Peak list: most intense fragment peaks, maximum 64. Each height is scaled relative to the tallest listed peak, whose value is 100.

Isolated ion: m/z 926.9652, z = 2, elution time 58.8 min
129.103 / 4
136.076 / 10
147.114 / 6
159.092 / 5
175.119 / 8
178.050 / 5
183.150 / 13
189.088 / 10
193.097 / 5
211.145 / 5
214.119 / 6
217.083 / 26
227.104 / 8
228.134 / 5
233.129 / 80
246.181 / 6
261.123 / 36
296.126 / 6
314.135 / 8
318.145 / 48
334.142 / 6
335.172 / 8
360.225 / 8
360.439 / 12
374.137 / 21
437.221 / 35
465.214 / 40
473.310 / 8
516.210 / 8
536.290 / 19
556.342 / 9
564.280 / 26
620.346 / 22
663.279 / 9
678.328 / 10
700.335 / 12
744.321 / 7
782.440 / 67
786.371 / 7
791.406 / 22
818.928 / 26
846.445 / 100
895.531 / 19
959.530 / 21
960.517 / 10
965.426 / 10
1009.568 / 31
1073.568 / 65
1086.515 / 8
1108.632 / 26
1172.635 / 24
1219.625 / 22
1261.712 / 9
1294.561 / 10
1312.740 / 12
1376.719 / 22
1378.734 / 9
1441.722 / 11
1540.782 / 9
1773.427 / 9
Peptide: SEPYGFVNLPEM(+15.99)INVK [0.99]
Mods: oxidation on M12; Elemental formula: C84H129N19O26S; Monoisotopic mass: 1851.9077 Da; Precursor mass error: +4.4 ppm; Explained intensity: 63%; Cleavages seen: 12 of 15; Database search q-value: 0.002; Organism: Dictyostelium discoideum; Order not shown by the fragments: S1-E2, G5-F6, P10-E11
Marked peaks:
846.445	y7
782.440	y7-CH4SO
1073.568	y9
318.145	internal PYG
465.214	internal PYGF
1009.568	y9-CH4SO
217.083	b2
564.280	internal PYGFV
1108.632	y10-CH4SO
818.928	y14++
1172.635	y10
1376.719	y12
620.346	y5
374.137	internal PEM(+15.99)
959.530	y8
895.531	y8-CH4SO
700.335	internal PEM(+15.99)INV
136.076	Y immonium
678.328	internal PYGFVN
189.088	a2
663.279	b6-H2O
1086.515	b10-H2O
473.310	y4
314.135	b3
360.225	y3
516.210	b5-H2O
147.114	y1
246.181	y2
296.126	b3-H2O
129.103	y1-H2O

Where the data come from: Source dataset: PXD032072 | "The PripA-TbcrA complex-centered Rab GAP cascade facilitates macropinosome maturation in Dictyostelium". Source organism: Dictyostelium discoideum. Anti-GFP immunoprecipitation from cell lysates, SDS-PAGE, lane cut into three slices, in-gel trypsin digestion; Easy-nLC1000 C18 120 min gradient, Q Exactive top-15 DDA HCD. The digest was prepared with trypsin. The instrument was Q Exactive, and the fragmentation method was HCD.